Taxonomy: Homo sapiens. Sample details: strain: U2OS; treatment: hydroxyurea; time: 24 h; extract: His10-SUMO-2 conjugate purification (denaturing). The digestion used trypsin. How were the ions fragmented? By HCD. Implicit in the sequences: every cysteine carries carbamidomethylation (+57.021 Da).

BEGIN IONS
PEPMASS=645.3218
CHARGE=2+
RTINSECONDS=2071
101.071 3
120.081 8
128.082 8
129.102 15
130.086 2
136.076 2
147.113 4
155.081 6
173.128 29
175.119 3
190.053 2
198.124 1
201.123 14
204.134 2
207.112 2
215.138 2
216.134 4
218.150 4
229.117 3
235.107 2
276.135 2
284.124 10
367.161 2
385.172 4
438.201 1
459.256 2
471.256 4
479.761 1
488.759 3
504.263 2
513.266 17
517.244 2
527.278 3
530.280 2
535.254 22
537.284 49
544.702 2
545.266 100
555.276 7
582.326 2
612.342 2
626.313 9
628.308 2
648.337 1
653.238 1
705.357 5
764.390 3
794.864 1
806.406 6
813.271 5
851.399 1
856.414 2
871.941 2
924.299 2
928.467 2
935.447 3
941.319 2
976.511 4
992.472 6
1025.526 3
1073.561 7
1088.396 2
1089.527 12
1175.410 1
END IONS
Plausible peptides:
1. TVPGETGLPGSM(ox)K 99%
Mods: oxidation on M12
Molecular formula: C54H92N14O20S
Precursor error: -3.3 ppm
Intensity explained: 63%
Backbone bonds with an ion: 9 of 12
Source protein: Mis18-binding protein 1 (MIS18BP1, Q6P0N0)
Organism: Homo sapiens
Measured neutral mass: 1288.629 Da
Peak annotations: 129.102: y1-18, 130.086: y1-17, 147.113: y1, 155.081: int(PG), 173.128: a2, 201.123: b2, 284.124: int(PGE), 385.172: int(PGET), 438.201: y4, 471.256: y5-64, 513.266: y11-64^2+, 517.244: y5-18, 535.254: y5, 545.266: y11^2+, 555.276: int(PGETGL), 648.337: y6, 705.357: y7, 806.406: y8, 928.467: y10-64, 935.447: y9, 992.472: y10, 1025.526: y11-64, 1089.527: y11